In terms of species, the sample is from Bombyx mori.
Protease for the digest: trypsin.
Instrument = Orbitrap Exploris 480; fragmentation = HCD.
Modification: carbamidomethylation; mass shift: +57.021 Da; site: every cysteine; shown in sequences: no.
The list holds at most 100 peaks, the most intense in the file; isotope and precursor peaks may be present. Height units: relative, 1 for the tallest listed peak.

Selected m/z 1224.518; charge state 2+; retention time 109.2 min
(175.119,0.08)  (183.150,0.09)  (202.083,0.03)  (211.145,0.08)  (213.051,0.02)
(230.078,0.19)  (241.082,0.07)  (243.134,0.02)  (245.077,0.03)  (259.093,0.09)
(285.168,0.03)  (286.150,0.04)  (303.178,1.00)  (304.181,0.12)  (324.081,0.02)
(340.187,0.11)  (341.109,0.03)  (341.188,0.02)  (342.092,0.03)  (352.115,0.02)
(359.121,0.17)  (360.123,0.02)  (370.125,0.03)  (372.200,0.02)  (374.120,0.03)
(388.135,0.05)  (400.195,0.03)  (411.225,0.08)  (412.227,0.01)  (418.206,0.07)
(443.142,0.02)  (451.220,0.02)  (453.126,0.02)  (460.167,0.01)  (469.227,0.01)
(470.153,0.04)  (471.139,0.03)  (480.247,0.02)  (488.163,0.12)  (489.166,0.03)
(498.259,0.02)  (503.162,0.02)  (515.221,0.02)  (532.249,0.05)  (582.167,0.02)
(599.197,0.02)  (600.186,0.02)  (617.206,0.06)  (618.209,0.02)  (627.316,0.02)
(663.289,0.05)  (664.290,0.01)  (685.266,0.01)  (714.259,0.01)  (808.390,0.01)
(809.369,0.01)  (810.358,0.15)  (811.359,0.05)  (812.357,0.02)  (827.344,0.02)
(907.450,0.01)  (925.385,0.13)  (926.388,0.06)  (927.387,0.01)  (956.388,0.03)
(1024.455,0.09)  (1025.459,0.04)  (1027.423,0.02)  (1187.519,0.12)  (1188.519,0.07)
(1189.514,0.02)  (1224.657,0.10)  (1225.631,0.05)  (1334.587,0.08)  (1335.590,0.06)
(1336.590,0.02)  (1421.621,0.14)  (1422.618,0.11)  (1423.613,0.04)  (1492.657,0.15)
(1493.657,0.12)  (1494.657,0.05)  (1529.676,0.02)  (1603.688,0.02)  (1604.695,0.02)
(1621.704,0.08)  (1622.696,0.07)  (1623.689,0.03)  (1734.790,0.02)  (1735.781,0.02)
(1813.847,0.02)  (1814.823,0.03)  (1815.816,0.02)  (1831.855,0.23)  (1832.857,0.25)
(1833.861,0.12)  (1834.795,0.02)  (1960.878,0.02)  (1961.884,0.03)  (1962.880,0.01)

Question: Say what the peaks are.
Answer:
- y1, 175.119
- y2, 303.178
- y3, 418.206
- y4, 532.249
- y5, 663.289
- y6, 810.358
- y7, 925.385
- y8, 1024.455
- y9, 1187.519
- y10, 1334.587
- y11, 1421.621
- y12, 1492.657
- y13, 1621.704
- y14, 1734.790
- y16, 1960.878
- b2, 230.078
- b3, 359.121
- b4, 488.163
- b5, 617.206
- b6, 714.259
- b7, 827.344
- b8, 956.388
- b9, 1027.423
- y2-18, 285.168
- y2-17, 286.150
- y3-18, 400.195
- y4-17, 515.221
- y13-18, 1603.688
- y15-17, 1814.823
- b2-17, 213.051
- b3-18, 341.109
- b3-17, 342.092
- b4-18, 470.153
- b4-17, 471.139
- b5-18, 599.197
- b5-17, 600.186
- a2, 202.083
- a4, 460.167
- internal PL-28, 183.150
- internal PL, 211.145
- internal EE-18, 241.082
- internal LE, 243.134
- internal DE, 245.077
- internal EE, 259.093
- internal EPL, 340.187
- internal EEE-18, 370.125
- internal DEE, 374.120
- internal EEE, 388.135
- internal PLEA, 411.225
- internal EEPL, 469.227
- internal PLEAS, 498.259
- internal DEEE, 503.162
- y2 iso1, 304.181
- internal EPL iso1, 341.188
- b3 iso1, 360.123
- internal PLEA iso1, 412.227
- b4 iso1, 489.166
- b5 iso1, 618.209
- y5 iso1, 664.290
- y6 iso1, 811.359
- y6 iso2, 812.357
- y7 iso1, 926.388
- y7 iso2, 927.387
- y8 iso1, 1025.459
- y9 iso1, 1188.519
- y9 iso2, 1189.514
- y10 iso1, 1335.590
- y10 iso2, 1336.590
- y11 iso1, 1422.618
- y11 iso2, 1423.613
- y12 iso1, 1493.657
- y12 iso2, 1494.657
- y13-18 iso1, 1604.695
- y13 iso1, 1622.696
- y13 iso2, 1623.689
- y14 iso1, 1735.781
- y15-17 iso1, 1815.816
- y16 iso1, 1961.884
- y16 iso2, 1962.880

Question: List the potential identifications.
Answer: NDEEEPLEASFYVDFMNN[+0.9840]QR
ID confidence: 99%